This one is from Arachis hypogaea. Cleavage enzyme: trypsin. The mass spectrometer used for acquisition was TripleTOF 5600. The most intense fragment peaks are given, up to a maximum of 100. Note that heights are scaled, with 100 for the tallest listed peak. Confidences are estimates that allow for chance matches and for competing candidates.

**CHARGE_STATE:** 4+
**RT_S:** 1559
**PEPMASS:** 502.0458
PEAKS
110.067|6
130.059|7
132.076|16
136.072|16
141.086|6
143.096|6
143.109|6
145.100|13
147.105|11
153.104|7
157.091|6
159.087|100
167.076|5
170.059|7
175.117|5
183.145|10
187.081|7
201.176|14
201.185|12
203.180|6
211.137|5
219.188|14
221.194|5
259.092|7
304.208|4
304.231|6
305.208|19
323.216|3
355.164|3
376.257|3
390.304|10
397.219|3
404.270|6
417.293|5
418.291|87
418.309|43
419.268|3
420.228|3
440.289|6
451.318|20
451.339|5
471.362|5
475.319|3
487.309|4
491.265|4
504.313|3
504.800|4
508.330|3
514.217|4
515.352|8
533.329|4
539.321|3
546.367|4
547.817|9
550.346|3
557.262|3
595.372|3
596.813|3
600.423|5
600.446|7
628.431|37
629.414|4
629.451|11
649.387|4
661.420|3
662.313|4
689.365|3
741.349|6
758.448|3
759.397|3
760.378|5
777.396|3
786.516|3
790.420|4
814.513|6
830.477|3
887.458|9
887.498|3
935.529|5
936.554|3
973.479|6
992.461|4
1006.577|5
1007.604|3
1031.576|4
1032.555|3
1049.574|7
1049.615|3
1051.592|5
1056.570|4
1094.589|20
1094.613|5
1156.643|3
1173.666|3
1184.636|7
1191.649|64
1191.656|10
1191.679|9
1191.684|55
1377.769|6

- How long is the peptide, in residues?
  The peptide has 12 residues.

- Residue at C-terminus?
  That is lysine (K).

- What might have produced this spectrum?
  [iTRAQ8plex]-LPLWPSAEEARK[iTRAQ8plex]
Probability correct: 0.99

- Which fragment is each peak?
  y1: 451.32
y2^2+: 304.21
y5: 936.55
y7: 1094.61
y7^2+: 547.82
y8: 1191.66
y9: 1377.77
y9^2+: 689.37
b1: 418.29
b2: 515.35
b3: 628.43
b4: 814.51
y3-17: 661.42
y8-18: 1173.67
a1: 390.30
a3: 600.45
a4: 786.52
int. PSAEE: 514.22
Probably co-isolated: [iTRAQ8plex]-QLFHPEQLISGK[iTRAQ8plex], 4+, precursor 502.05. Ions: y3 595.37, b4 830.48, b6 1056.57, b7 1184.64